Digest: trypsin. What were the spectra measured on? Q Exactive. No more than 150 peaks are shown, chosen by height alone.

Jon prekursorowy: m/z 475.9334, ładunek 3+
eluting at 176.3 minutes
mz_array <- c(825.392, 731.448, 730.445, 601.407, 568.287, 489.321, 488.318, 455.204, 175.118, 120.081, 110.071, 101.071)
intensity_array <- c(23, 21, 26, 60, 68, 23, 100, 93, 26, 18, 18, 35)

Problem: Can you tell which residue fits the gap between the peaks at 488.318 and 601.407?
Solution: A gap of 113.089 fits leucine or isoleucine (L/I), residue mass 113.084.

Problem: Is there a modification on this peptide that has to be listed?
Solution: No, none.

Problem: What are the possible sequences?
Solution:
1) HGPYLQELSLIR - 99%

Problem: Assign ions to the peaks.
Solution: y1 +R = 175.118, y4 +SLI = 488.318, y5 +L = 601.407, y6 +E = 730.445, b4 = 455.204, b5 +L = 568.287, b7 +QE = 825.392, Imm-Q = 101.071, Imm-H = 110.071, y4 iso1 = 489.321, y6 iso1 = 731.448

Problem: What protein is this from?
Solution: Solute-binding protein family 5 domain-containing protein (THAPSDRAFT_bd938, B8LEL7, Thalassiosira pseudonana), residues 338 to 349.

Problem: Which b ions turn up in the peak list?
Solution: b4, b5 and b7.